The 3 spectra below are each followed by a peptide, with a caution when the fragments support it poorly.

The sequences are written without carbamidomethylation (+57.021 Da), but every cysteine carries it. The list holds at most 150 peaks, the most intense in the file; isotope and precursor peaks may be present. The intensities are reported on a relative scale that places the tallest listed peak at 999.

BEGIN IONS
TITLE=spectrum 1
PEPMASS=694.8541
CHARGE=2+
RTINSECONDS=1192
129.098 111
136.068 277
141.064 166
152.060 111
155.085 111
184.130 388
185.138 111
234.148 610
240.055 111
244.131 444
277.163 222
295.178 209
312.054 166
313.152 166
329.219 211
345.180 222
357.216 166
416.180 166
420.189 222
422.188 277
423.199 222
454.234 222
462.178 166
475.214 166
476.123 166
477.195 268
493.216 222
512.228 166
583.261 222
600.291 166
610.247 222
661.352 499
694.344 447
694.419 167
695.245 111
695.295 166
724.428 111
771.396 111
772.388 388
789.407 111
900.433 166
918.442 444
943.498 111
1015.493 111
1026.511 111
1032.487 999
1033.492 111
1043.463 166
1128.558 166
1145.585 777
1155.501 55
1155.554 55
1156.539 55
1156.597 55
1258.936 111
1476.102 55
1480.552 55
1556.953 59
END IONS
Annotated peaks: 234.15 is y2, 661.35 is y6, 789.41 is y7, 918.44 is y8, 1032.49 is y9, 1145.59 is y10, 244.13 is b3, 357.22 is b4, 600.29 is b6, 1026.51 is b10, 1155.55 is b11, 345.18 is y3-H2O, 771.40 is y7-H2O, 772.39 is y7-NH3, 900.43 is y8-H2O, 1128.56 is y10-NH3, 454.23 is b5-NH3, 583.26 is b6-NH3, 329.22 is a4, 1033.49 is y9 isotope
Candidate peptides:
- SGVINEQNLAESK (tentative, 50%)
- SGVINEQNIAESK (tentative, 50%)

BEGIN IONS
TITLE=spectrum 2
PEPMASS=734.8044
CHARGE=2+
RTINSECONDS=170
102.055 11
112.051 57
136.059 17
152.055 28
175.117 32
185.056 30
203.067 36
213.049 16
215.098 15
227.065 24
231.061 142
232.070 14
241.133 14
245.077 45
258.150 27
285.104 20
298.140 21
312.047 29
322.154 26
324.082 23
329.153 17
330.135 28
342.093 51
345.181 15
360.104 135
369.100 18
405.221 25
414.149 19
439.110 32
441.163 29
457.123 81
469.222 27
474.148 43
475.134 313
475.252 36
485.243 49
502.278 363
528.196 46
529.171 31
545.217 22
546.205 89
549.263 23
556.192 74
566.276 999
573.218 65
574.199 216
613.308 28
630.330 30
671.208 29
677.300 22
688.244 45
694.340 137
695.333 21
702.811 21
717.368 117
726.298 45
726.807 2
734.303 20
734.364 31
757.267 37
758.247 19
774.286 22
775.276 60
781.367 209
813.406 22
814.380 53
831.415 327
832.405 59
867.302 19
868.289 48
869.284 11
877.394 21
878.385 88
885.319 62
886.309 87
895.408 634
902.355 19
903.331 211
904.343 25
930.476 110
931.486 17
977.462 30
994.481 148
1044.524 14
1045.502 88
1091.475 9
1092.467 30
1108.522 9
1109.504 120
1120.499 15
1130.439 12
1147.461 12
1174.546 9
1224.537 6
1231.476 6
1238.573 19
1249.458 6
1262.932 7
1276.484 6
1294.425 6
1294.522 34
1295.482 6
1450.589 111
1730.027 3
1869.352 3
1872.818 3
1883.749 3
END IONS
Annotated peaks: 175.12 is y1, 322.15 is y2, 469.22 is y3, 566.28 is y4, 694.34 is y5, 781.37 is y6, 895.41 is y7, 994.48 is y8, 1109.50 is y9, 677.30 is y11(2+), 231.06 is b2, 360.10 is b3, 475.13 is b4, 574.20 is b5, 688.24 is b6, 775.28 is b7, 903.33 is b8, 1147.46 is b10, 502.28 is y4-CH4SO, 717.37 is y6-CH4SO, 831.42 is y7-CH4SO, 877.39 is y7-H2O, 878.39 is y7-NH3, 930.48 is y8-CH4SO, 977.46 is y8-NH3, 1045.50 is y9-CH4SO, 1092.47 is y9-NH3, 1174.55 is y10-CH4SO, 213.05 is b2-H2O, 342.09 is b3-H2O, 457.12 is b4-H2O, 556.19 is b5-H2O, 671.21 is b6-NH3, 757.27 is b7-H2O, 758.25 is b7-NH3, 885.32 is b8-H2O, 886.31 is b8-NH3, 1130.44 is b10-NH3, 1276.48 is b11-H2O, 203.07 is a2, 546.21 is a5, 726.30 is precursor-NH3(2+), 227.07 is internal DE-H2O, 245.08 is internal DE, 102.06 is immonium E, 931.49 is y8-CH4SO isotope
Candidate peptides:
- DDEN[Deamidated]VNSQPFM[Oxidation]R (confident, 99%)

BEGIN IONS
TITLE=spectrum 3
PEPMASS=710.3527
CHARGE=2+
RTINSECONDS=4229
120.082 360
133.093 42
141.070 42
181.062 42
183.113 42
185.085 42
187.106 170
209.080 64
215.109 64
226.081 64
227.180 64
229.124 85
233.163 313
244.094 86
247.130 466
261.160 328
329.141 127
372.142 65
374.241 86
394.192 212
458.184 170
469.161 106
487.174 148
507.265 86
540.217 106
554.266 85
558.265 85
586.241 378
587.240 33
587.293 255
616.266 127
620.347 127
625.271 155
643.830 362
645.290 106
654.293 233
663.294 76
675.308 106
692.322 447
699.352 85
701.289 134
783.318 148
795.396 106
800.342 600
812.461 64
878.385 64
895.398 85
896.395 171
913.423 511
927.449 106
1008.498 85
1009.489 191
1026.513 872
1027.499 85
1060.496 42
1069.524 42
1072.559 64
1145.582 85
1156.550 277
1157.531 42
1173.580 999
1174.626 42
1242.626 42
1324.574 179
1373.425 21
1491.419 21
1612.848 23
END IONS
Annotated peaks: 247.13 is y2, 394.19 is y3, 329.14 is b3, 458.18 is b4, 586.24 is b5, 800.34 is b7, 913.42 is b8, 1026.51 is b9, 1173.58 is b10, 783.32 is b7-NH3, 895.40 is b8-H2O, 896.40 is b8-NH3, 1008.50 is b9-H2O, 1009.49 is b9-NH3, 1156.55 is b10-NH3, 187.11 is a2, 1145.58 is a10, 226.08 is internal NE-H2O, 233.16 is internal LF-CO, 244.09 is internal NE, 261.16 is internal LF, 374.24 is internal LLF, 487.17 is internal NEQD, 120.08 is immonium F, 587.24 is b5 isotope
Candidate peptides:
- DVNEQDVLLFID (confident, 99%)

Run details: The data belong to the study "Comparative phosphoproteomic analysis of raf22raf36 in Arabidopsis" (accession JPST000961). The sample under study is from Arabidopsis thaliana. The study examines how the Raf-like kinases Raf36 and Raf22, which act downstream of SnRK2 kinases, shape abscisic acid (ABA) signalling in Arabidopsis. Phosphoproteomes of wild-type and raf22raf36-1 double mutant plants were compared to find proteins phosphorylated downstream of these kinases. Phosphopeptide-enriched protein digests from Arabidopsis plants analysed by LC-MS/MS on a TripleTOF 5600. The proteins had been digested by trypsin. Acquisition was done on TripleTOF 5600.